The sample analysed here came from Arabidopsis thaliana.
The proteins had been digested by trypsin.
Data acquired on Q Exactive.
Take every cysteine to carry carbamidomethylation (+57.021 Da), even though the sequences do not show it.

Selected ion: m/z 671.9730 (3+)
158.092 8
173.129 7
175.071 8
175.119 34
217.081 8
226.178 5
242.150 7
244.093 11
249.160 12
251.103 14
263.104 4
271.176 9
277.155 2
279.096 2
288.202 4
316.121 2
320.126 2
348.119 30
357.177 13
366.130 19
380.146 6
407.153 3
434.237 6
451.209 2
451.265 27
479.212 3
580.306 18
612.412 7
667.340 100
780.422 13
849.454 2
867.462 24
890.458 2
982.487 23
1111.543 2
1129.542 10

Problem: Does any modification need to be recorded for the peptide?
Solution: No reportable modification.

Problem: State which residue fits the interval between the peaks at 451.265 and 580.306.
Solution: The distance between the peaks is 129.041, which fits the residue mass of glutamate (E), 129.043.

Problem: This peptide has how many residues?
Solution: Length: 16 residues.

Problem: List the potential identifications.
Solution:
1) DSYLQDYFDSLSEYLR 99%

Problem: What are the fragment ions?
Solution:
667.34	y5
175.12	y1
348.12	b3-H2O
451.27	y3
867.46	y7
982.49	y8
366.13	b3
580.31	y4
251.10	internal SY
357.18	internal LQD
780.42	y6
249.16	internal YL-CO
244.09	internal QD
1129.54	y9
271.18	y2-NH3
158.09	y1-NH3
175.07	a2
217.08	internal SE
242.15	internal LQ
380.15	internal SEY
434.24	y7²⁺
263.10	internal FD
288.20	y2
479.21	b4
407.15	internal QDY
849.45	y7-H2O
277.16	internal YL
279.10	internal DY
1111.54	y9-H2O

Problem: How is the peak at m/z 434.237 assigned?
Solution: Identity of m/z 434.237: y7²⁺ - the last 7 residues (SLSEYLR), charge 2+.

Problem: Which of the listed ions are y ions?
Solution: y1, y2, y3, y4, y5, y6, y7, y8 and y9.

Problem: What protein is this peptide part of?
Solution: Patched family protein (ATNPC1-2, F4JTN1), residues 883 to 898 (other genes whose proteins hold it: 4).